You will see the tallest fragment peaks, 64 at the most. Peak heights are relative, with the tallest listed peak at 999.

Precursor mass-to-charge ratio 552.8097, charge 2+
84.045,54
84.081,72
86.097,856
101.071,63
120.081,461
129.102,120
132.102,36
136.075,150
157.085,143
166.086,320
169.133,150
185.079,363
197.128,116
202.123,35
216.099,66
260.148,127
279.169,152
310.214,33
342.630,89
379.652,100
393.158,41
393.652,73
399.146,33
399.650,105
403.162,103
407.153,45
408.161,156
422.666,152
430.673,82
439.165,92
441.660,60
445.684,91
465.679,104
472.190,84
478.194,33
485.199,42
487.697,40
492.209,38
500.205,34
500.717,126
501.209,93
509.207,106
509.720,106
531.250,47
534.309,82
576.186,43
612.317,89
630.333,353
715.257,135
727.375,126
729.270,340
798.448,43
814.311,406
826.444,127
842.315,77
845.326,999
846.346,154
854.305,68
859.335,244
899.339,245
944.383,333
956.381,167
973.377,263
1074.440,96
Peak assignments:
- y1, 166.09
- y2, 279.17
- b3, 403.16
- b4, 531.25
- b6, 727.38
- b7, 826.44
- b5-H2O, 612.32
- a1, 84.05
- a7, 798.45
- internal-PVL, 310.21
- Imm-K-NH3, 84.08
- Imm-L/I, 86.10
- Imm-Q, 101.07
- Imm-F, 120.08
- Imm-Y, 136.08
Candidate: (-17.03)-QYQKVPVLF
Chance of being right: 0.99
Alternatives: n/a
PTMs: cyclisation to pyroglutamate on the N-terminus; Backbone bonds with an ion: 5 of 8; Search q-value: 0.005; Protein match: E3 ubiquitin-protein ligase RNF213 (RNF213, Q63HN8); Location: 2046-2054; Taxon: Homo sapiens

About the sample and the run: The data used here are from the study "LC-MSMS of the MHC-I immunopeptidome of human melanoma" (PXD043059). The sample derives from Homo sapiens. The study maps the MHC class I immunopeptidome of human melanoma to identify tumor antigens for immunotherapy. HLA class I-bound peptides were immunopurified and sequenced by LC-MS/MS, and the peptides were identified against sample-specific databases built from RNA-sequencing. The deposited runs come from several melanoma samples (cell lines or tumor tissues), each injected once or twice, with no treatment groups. The sample: extract: MHC class I immunoprecipitated peptides. Which protease was used? None; the peptides were measured undigested. For these measurements the instrument was orbitrap.